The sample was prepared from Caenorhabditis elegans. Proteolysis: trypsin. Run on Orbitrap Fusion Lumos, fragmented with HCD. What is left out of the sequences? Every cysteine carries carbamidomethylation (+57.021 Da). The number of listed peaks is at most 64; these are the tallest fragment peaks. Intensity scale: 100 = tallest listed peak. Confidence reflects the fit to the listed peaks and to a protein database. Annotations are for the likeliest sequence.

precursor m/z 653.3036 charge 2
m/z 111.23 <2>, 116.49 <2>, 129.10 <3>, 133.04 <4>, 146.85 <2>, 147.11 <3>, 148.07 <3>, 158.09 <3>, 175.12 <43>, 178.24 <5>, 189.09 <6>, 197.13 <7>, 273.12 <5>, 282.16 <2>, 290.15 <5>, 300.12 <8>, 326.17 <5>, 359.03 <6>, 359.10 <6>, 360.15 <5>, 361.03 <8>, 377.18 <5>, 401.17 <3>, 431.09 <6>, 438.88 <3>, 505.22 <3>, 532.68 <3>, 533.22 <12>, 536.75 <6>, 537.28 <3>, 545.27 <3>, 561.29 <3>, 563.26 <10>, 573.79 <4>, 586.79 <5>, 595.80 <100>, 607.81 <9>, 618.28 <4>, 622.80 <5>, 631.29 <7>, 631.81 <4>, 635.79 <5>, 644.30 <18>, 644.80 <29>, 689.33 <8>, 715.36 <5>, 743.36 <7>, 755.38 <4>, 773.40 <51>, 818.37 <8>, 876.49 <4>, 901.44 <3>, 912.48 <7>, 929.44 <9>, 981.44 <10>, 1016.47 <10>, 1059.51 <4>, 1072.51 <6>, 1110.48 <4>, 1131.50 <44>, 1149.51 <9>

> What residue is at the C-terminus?
Residue: arginine (R).

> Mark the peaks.
y9^2 595.80, y6 773.40, b9 1131.50, y1 175.12, p-NH3^2 644.80, p-H2O^2 644.30, b4 533.22, b8 1016.47, y4 563.26, b7 929.44, b6 743.36, y7-NH3 912.48, y8-NH3^2 536.75, a2 189.09, y8-NH3 1072.51, b3-H2O 359.10, y3 377.18, y2 290.15, y9-H2O^2 586.79, y3-NH3 360.15, a6 715.36, y2-NH3 273.12, imm. C(cam) 133.04, a7 901.44, y1-NH3 158.09, y8^2 545.27

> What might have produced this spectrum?
DTCRPLWSDR
Estimated confidence: confident
Not ruled out: n/a

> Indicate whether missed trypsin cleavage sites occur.
Missed cleavages: none.

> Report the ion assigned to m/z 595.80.
The identity of the m/z 595.80 peak is y9^2: the last 9 residues (TCRPLWSDR), charge 2+.

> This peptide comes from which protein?
ET module (gfi-1, Q94246), residues 1738 to 1747; the same sequence is also encoded elsewhere (other genes: 1).